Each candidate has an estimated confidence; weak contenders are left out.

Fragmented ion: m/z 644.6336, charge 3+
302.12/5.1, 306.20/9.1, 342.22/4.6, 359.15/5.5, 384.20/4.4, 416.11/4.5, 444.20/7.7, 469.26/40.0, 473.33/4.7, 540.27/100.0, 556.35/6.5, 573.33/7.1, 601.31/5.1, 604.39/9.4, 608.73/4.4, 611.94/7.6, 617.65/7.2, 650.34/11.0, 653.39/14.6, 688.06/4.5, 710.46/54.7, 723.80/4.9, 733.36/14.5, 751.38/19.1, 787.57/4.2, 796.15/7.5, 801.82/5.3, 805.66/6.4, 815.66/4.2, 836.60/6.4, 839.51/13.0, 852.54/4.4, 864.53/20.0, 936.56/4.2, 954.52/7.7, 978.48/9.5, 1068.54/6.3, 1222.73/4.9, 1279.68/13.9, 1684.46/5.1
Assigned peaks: y(2) 306.20 | y(3) 469.26 | y(4) 540.27 | b(9)^2+ 611.94 | b(4) 650.34 | y(5) 653.39 | b(11)-H2O^2+ 688.06 | y(6) 710.46 | b(5)-H2O 733.36 | b(5) 751.38 | y(7) 839.51 | b(6) 864.53 | y(8)-H2O 936.56 | y(8) 954.52 | b(7) 978.48 | y(9) 1068.54 | b(9) 1222.73 | b(10) 1279.68
First choice: HYYWTLNDEGIAYMR
Confidence in the match: 99%
PTMs: none
Calculated monoisotopic mass: 1930.8672 Da
Precursor error: +6.1 ppm
Intensity explained: 74%
Bonds covered: 10 of 14
Neutral mass: 1930.879 Da
Order not shown by the fragments: H1-W4, M14-R15

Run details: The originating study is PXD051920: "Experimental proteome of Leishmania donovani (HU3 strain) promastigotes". Species: Leishmania donovani. Experimental condition: strain: HU3; material: promastigote cells; time: mid-logarithmic growth phase; medium: RPMI with 10% fetal bovine serum and hemin. Proteins were subjected to digestion with trypsin. Instrument = LTQ Orbitrap Velos. Fragments were measured at unit resolution, so match them within 0.5 m/z.